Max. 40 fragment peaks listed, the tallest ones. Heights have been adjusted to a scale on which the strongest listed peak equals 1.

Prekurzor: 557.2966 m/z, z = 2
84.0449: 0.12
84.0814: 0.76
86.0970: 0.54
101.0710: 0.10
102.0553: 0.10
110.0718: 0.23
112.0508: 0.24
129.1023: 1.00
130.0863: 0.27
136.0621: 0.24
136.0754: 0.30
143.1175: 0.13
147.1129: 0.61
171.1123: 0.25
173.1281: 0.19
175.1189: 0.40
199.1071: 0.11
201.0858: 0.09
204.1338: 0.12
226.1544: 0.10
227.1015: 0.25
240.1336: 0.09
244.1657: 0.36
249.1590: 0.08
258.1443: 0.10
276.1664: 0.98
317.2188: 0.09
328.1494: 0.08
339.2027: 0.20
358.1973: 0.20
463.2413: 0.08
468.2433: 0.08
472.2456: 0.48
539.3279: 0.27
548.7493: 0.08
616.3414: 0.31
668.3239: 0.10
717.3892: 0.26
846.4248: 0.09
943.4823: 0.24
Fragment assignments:
imm. E-H2O	84.0449
imm. K-NH3	84.0814
imm. E	102.0553
a2	143.1175
b2	171.1123
y1	175.1189
y2	276.1664
int PET	328.1494
y8-H2O++	463.2413
y8++	472.2456
y5	616.3414
int PETPKD	668.3239
y6	717.3892
y7	846.4248
y8	943.4823
Leading candidate: VAPETPKDTR (0.99)
Modifications: none; Molecular formula: C47H80N14O17; Calculated monoisotopic mass: 1112.5826 Da; Precursor error: -3.5 ppm; Matched intensity: 42%; Residues whose order the peaks leave open: V1-A2, P6-D8

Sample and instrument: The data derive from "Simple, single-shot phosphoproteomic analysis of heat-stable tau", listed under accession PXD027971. Species in the dataset: Macaca mulatta and Rattus norvegicus. Conditions of this sample: material: dorsolateral prefrontal cortex; time: 19.5 years of age; age group: aged, low tau phosphorylation; extract: heat-stable fraction, total lysate (unenriched). Cleaved with trypsin. Acquisition instrument: Q Exactive.